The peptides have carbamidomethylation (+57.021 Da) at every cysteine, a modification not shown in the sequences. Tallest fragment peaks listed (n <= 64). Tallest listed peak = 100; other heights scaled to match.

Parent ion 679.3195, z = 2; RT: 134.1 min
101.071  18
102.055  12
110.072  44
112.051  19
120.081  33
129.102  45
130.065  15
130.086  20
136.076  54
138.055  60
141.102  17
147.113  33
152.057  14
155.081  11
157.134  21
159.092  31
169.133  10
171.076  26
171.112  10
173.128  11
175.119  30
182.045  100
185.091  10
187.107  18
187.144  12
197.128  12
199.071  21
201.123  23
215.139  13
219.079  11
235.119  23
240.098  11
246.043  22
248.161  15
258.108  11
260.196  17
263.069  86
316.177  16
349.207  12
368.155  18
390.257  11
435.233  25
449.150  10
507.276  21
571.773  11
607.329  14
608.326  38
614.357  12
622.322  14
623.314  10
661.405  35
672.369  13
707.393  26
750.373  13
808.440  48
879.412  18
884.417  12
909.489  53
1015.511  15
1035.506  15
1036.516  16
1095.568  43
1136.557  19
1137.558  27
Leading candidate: DM(ox)WTTVTSATTK (99%)
Mods: oxidation on M2; Molecular formula: C57H92N14O22S; Precursor mass error: +1.0 ppm; Explained intensity: 33%; Backbone bonds with an ion: 9 of 11; Source protein: Titin isoform X1 (ttn.1, A0AC58GHJ4); Position in protein: 11236-11247; Neutral mass: 1356.624 Da
Peaks accounted for: 147.113: y1; 248.161: y2; 349.207: y3; 507.276: y5; 608.326: y6; 707.393: y7; 808.440: y8; 909.489: y9; 1095.568: y10; 263.069: b2; 449.150: b3; 129.102: y1-18; 130.086: y1-17; 199.071: b2-64; 159.092: immonium W

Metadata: The sample was obtained from Danio rerio. Digested with trypsin. Instrument for these spectra: Q Exactive.